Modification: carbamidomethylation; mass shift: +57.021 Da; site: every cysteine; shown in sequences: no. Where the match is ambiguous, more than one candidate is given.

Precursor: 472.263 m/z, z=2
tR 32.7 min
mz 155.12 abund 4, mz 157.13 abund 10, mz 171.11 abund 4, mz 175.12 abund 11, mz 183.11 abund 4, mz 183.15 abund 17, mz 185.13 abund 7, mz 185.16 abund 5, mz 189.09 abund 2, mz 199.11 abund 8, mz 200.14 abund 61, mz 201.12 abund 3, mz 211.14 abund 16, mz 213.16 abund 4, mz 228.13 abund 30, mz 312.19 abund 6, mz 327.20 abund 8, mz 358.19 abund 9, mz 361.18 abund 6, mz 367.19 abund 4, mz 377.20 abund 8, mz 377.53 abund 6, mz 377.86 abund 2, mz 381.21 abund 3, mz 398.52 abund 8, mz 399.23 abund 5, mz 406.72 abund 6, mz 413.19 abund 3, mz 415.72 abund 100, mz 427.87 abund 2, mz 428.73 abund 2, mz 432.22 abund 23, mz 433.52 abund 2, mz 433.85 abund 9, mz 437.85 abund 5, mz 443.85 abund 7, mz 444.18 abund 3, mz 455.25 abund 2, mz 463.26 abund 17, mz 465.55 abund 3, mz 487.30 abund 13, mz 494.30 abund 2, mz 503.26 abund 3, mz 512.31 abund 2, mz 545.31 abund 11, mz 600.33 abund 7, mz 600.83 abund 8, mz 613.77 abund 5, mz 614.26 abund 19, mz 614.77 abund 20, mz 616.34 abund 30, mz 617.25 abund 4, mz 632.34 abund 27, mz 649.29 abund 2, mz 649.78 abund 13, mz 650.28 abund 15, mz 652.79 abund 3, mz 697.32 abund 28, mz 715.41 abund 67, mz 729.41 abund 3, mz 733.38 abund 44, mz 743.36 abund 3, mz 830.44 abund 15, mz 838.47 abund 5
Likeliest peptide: LPTSLAADR [almost certain, 99%]
PTMs: none; Calculated mass: 942.5134 Da; Matched intensity: 46%
Marked peaks:
mz 155.12 abund 4 (?), mz 157.13 abund 10 (int. LA-CO), mz 171.11 abund 4 (int. PT-CO), mz 175.12 abund 11 (y1), mz 183.11 abund 4 (int. SL-H2O), mz 183.15 abund 17 (a2), mz 185.13 abund 7 (int. LA), mz 185.16 abund 5 (?), mz 189.09 abund 2 (int. TS), mz 199.11 abund 8 (int. PT), mz 200.14 abund 61 (?), mz 201.12 abund 3 (int. SL), mz 211.14 abund 16 (b2), mz 213.16 abund 4 (?), mz 228.13 abund 30 (?), mz 312.19 abund 6 (b3), mz 327.20 abund 8 (?), mz 358.19 abund 9 (y7-H2O++), mz 361.18 abund 6 (y3), mz 367.19 abund 4 (y7++), mz 377.20 abund 8 (?), mz 377.53 abund 6 (?), mz 377.86 abund 2 (?), mz 381.21 abund 3 (b4-H2O), mz 398.52 abund 8 (?), mz 399.23 abund 5 (b4), mz 406.72 abund 6 (y8-H2O++), mz 413.19 abund 3 (?), mz 415.72 abund 100 (y8++), mz 427.87 abund 2 (?), mz 428.73 abund 2 (?), mz 432.22 abund 23 (y4), mz 433.52 abund 2 (?), mz 433.85 abund 9 (?), mz 437.85 abund 5 (?), mz 443.85 abund 7 (?), mz 444.18 abund 3 (?), mz 455.25 abund 2 (?), mz 463.26 abund 17 (p-H2O++), mz 465.55 abund 3 (?), mz 487.30 abund 13 (?), mz 494.30 abund 2 (b5-H2O), mz 503.26 abund 3 (?), mz 512.31 abund 2 (b5), mz 545.31 abund 11 (y5), mz 600.33 abund 7 (?), mz 600.83 abund 8 (?), mz 613.77 abund 5 (?), mz 614.26 abund 19 (?), mz 614.77 abund 20 (?), mz 616.34 abund 30 (?), mz 617.25 abund 4 (?), mz 632.34 abund 27 (y6), mz 649.29 abund 2 (?), mz 649.78 abund 13 (?), mz 650.28 abund 15 (?), mz 652.79 abund 3 (?), mz 697.32 abund 28 (?), mz 715.41 abund 67 (?), mz 729.41 abund 3 (?), mz 733.38 abund 44 (y7), mz 743.36 abund 3 (?), mz 830.44 abund 15 (y8), mz 838.47 abund 5 (?)

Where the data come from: Biological source: Homo sapiens. Fragmentation was done with HCD.